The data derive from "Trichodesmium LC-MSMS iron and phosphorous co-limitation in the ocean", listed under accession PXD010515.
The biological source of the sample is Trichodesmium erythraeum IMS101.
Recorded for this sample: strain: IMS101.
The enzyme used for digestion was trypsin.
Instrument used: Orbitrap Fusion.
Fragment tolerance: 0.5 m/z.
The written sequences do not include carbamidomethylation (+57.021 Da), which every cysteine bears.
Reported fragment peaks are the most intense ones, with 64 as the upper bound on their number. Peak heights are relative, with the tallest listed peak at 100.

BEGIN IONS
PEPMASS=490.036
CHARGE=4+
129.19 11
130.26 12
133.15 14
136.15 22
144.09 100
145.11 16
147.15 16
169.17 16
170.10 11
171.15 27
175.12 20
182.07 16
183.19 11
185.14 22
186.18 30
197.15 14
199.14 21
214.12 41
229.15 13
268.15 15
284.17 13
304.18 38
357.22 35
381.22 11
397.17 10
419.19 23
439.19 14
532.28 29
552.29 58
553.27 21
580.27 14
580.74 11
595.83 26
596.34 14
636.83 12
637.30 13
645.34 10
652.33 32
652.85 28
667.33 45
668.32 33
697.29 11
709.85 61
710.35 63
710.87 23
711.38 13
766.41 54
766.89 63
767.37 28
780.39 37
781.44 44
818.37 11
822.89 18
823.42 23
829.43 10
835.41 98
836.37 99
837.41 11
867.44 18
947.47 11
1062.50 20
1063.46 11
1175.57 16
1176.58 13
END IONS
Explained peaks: y1 (147.15) | a2 (186.18) | b2-NH3 (197.15) | b2 (214.12) | y3 (357.22) | y10++ (552.29) | y11++ (595.83) | b6-NH3 (637.30) | y12++ (652.33) | y13++ (710.35) | y14++ (766.89) | y15++ (823.42) | b8-H2O (836.37) | b8-H2O M+1 (837.41) | y8 (867.44)
Putative peptide: VNVIIDLSHVRPAGEPLK (0.99)
Mods: none
Molecular formula: C88H149N25O25
Theoretical neutral mass: 1956.1156 Da
Share of listed intensity explained: 32%
Cleavages seen: 10 of 17
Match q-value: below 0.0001
Protein: RP ribonucleotide reductase-like (Tery_0428, Q119D6)
Species: Trichodesmium erythraeum
Neutral mass: 1956.115 Da